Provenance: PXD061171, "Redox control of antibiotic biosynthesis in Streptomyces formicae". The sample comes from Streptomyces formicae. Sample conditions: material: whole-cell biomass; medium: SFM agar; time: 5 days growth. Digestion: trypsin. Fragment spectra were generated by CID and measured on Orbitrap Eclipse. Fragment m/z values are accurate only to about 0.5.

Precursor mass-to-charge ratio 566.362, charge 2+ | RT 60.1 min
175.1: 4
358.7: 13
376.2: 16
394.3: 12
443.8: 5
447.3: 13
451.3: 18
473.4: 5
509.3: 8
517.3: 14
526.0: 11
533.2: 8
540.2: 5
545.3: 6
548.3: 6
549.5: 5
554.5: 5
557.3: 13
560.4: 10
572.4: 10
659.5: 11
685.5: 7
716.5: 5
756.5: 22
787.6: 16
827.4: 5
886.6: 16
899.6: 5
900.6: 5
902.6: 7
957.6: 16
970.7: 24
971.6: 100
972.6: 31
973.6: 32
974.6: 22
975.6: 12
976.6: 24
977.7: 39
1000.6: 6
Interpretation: [TMTpro]-AAIVGAVAR
Assignment confidence: confident
PTMs: a TMTpro tag on the N-terminus | Formula: C44[13C]7H91N13[15N]2O13 | Calculated monoisotopic mass: 1130.7096 Da | Matched intensity: 28% | Bond coverage: 8 of 8 | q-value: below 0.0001 | Protein: Transcriptional regulator, GntR family (KY5_5976, A0A291QHN9)
Assigned peaks: 175.1 [y1]; 473.4 [y5]; 572.4 [y6]; 685.5 [y7]; 756.5 [y8]; 376.2 [b1]; 447.3 [b2]; 560.4 [b3]; 659.5 [b4]; 716.5 [b5]; 787.6 [b6]; 886.6 [b7]; 957.6 [b8]; 557.3 [p-H2O²⁺]